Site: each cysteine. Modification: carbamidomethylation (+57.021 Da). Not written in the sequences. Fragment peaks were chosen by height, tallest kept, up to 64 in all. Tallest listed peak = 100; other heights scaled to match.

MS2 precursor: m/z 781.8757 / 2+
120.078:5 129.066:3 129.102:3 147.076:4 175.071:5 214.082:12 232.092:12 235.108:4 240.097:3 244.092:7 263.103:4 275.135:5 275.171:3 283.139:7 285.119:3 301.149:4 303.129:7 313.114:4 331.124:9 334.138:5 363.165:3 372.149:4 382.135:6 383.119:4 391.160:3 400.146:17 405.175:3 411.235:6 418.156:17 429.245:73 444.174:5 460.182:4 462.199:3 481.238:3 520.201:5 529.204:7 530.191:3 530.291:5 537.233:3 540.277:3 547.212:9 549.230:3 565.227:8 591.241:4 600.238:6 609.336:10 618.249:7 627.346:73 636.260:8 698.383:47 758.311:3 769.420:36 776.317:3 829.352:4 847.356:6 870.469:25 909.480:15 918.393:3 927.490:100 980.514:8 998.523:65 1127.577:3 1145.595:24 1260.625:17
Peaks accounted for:
- y3 +GAK, 275.171
- y5 +PG, 429.245
- y6 +T, 530.291
- y7 +P, 627.346
- y8 +A, 698.383
- y9 +A, 769.420
- y10 +T, 870.469
- y11 +G, 927.490
- y12 +A, 998.523
- y13 +F, 1145.595
- y14 +D, 1260.625
- b2 +SS, 175.071
- b3 +G, 232.092
- b4 +A, 303.129
- b5 +D, 418.156
- b6 +F, 565.227
- b7 +A, 636.260
- y1-H2O, 129.102
- y7-H2O, 609.336
- y11-H2O, 909.480
- y12-H2O, 980.514
- y13-H2O, 1127.577
- b3-H2O, 214.082
- b4-H2O, 285.119
- b5-H2O, 400.146
- b6-H2O, 547.212
- b7-H2O, 618.249
- b9-H2O, 776.317
- b10-H2O, 847.356
- b11-H2O, 918.393
- a2, 147.076
- a4, 275.135
- a6, 537.233
- int GA, 129.066
- int DF-CO, 235.108
- int GAD, 244.092
- int DF, 263.103
- int PGGA, 283.139
- int AGTA, 301.149
- int SGAD, 331.124
- int ADF, 334.138
- int GADF, 391.160
- int ADFA, 405.175
- int PTPGGA, 481.238
- Imm-F, 120.078
Top candidate: SSGADFAGTAAPTPGGAK - 99%
Formula: C66H103N19O25; Calculated mass: 1561.7372 Da; Mass error: -0.3 ppm; Share of listed intensity explained: 90%; Backbone bonds with an ion: 13 of 17; Protein's organism: Sordaria macrospora

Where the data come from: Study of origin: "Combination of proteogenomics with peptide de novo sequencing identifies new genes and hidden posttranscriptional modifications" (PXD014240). Origin (species): Sordaria macrospora. Sample conditions: strain: R19027 (wild type); genotype: wild type; genome: PRJNA391581; material: mycelium; time: 7 days; medium: BMM liquid medium; method: trypsin digestion, pH 8. Enzyme used for proteolysis: trypsin.